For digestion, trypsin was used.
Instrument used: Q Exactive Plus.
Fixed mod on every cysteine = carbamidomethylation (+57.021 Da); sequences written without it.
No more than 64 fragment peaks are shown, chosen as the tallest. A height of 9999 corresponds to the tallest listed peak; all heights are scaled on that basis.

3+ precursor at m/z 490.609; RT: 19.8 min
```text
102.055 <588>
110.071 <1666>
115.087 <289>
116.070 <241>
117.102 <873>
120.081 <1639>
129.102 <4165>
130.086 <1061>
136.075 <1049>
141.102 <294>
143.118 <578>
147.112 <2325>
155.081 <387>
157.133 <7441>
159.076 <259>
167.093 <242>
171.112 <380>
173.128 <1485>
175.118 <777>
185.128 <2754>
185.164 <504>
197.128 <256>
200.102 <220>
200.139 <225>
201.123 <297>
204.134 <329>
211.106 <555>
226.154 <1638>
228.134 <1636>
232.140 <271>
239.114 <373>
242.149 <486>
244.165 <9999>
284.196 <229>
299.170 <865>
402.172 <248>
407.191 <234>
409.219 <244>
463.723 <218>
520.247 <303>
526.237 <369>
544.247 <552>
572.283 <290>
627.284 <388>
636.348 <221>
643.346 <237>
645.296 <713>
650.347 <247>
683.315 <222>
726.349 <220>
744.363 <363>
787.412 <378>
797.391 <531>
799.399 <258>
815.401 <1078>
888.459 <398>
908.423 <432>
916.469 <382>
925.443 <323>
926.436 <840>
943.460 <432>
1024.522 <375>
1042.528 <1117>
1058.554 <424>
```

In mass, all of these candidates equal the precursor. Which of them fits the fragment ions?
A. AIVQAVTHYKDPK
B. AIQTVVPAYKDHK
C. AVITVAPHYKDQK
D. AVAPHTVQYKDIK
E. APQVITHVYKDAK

A

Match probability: 0.99
Interpreted peaks: [(244.17, "y(2)"), (157.13, "a(2)"), (129.10, "y(1)-H2O"), (185.13, "b(2)"), (147.11, "y(1)"), (110.07, "Imm-H"), (226.15, "y(2)-H2O"), (228.13, "internal-VQ"), (173.13, "internal-VT-CO"), (130.09, "y(1)-NH3"), (136.08, "Imm-Y"), (299.17, "internal-VQA"), (143.12, "internal-AV-CO"), (544.25, "internal-HYKD"), (1058.55, "y(9)"), (888.46, "y(7)"), (171.11, "internal-AV"), (787.41, "y(6)"), (239.11, "internal-TH"), (201.12, "internal-VT"), (650.35, "y(5)"), (409.22, "internal-AVTH"), (643.35, "y(11)++"), (407.19, "internal-YKD"), (284.20, "b(3)"), (200.14, "internal-VQ-CO"), (200.10, "internal-QA")]